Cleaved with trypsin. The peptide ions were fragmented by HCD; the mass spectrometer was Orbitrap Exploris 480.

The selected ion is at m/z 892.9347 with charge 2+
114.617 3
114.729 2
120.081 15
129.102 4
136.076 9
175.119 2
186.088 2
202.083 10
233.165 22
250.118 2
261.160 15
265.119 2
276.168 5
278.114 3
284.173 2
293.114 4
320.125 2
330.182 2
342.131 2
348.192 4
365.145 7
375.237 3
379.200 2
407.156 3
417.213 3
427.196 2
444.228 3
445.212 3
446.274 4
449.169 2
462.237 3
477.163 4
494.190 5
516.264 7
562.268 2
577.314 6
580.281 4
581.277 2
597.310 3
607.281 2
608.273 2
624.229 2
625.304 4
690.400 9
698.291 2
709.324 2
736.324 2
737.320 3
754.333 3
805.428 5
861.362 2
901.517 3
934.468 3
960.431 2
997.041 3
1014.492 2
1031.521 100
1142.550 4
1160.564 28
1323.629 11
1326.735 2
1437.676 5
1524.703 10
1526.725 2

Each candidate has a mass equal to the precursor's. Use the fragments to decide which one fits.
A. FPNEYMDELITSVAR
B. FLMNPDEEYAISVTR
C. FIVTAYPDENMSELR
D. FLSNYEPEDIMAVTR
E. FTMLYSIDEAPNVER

Option: D; peptide: FLSNYEPEDIMAVTR.

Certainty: confident, 99%
What each peak is:
ion	m/z
Imm-F	120.081
Imm-Y	136.076
y1	175.119
int SN	202.083
a2	233.165
int NY-CO	250.118
b2	261.160
int YE-CO	265.119
y2	276.168
int NY	278.114
int YE	293.114
b3-H2O	330.182
int PED	342.131
b3	348.192
int SNY	365.145
y3	375.237
int NYE	407.156
b4-H2O	444.228
b4-NH3	445.212
y4	446.274
b4	462.237
int SNYE	494.190
y9++	516.264
y5	577.314
b5-NH3	608.273
b5	625.304
y6	690.400
b6-NH3	737.320
y7	805.428
y8	934.468
y9-NH3	1014.492
y9	1031.521
y10-H2O	1142.550
y10	1160.564
y11	1323.629
y12	1437.676
y13	1524.703